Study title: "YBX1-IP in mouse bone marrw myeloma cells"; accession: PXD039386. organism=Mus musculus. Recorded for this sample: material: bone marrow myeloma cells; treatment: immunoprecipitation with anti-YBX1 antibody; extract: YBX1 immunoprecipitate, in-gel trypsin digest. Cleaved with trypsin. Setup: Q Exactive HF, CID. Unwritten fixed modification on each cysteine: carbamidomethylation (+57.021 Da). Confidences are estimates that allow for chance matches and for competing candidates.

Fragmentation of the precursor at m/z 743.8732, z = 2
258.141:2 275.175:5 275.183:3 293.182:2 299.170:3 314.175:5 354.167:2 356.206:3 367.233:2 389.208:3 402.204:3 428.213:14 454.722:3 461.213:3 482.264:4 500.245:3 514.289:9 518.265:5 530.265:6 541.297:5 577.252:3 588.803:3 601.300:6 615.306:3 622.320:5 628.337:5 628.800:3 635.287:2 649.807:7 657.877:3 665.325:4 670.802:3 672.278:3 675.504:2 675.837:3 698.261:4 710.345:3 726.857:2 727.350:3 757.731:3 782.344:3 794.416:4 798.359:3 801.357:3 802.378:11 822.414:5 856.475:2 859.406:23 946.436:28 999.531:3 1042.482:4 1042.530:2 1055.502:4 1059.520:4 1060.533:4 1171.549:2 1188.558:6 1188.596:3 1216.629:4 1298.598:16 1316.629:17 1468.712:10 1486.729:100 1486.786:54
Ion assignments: 258.141 [y2-NH3], 275.175 [y2], 299.170 [b3], 389.208 [y3], 428.213 [b4], 500.245 [y4-H2O], 518.265 [y4], 530.265 [y9++], 541.297 [b5], 628.337 [b6], 649.807 [y11-H2O++], 665.325 [y5], 794.416 [a8], 802.378 [y6], 822.414 [b8], 859.406 [y7], 946.436 [y8], 1042.482 [y9-NH3], 1059.520 [y9], 1171.549 [y10-NH3], 1188.558 [y10], 1298.598 [y11-H2O], 1316.629 [y11], 1486.729 [parent]
Sequence: GLQELSGHFENQK
Reliability: very high
Could also be: none
PTMs: none; Calculated monoisotopic mass: 1485.7212 Da; Matched intensity: 60%; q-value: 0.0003; Protein match: Drebrin (Dbn1, Q9QXS6); Protein positions: 50-62; Species: Mus musculus; Specificity: one end was not made by the enzyme